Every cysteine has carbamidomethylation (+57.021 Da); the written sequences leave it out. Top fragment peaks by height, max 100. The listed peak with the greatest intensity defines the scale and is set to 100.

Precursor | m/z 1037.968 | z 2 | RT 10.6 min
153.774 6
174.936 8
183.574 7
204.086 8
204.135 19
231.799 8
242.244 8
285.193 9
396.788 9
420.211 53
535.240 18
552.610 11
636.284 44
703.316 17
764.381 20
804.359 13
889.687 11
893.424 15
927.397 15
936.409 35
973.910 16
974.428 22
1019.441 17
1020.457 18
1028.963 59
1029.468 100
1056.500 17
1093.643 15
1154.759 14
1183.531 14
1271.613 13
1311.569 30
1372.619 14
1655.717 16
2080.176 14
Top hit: KGVCEETSGAYEKTDTDGK
Conf.: 99%
Explained intensity: 74%
Bond coverage: 11 of 18
Source protein: Protein AMBP (AMBP, P02760)
Residues: 88-106
Species: Homo sapiens
Explained peaks:
| m/z | ion |
|---|---|
| 204.135 | y2 |
| 420.211 | y4 |
| 535.240 | y5 |
| 636.284 | y6 |
| 764.381 | y7 |
| 893.424 | y8 |
| 1056.500 | y9 |
| 1372.619 | y13 |
| 973.910 | y18 2+ |
| 285.193 | b3 |
| 703.316 | b6 |
| 804.359 | b7 |
| 1019.441 | b10 |
| 1311.569 | b12 |
| 1655.717 | b15 |
| 936.409 | b17 2+ |
| 927.397 | b17-H2O 2+ |
| 1028.963 | p-H2O 2+ |
| 1029.468 | p-NH3 2+ |

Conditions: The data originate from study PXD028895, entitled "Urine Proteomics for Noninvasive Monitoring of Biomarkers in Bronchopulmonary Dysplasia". Sample: Homo sapiens. Sample details: material: urine; time: within 72 hours of birth; extract: MStern Blotting tryptic digest. Digest: trypsin. Fragmentation was carried out by HCD, with Q Exactive as the instrument.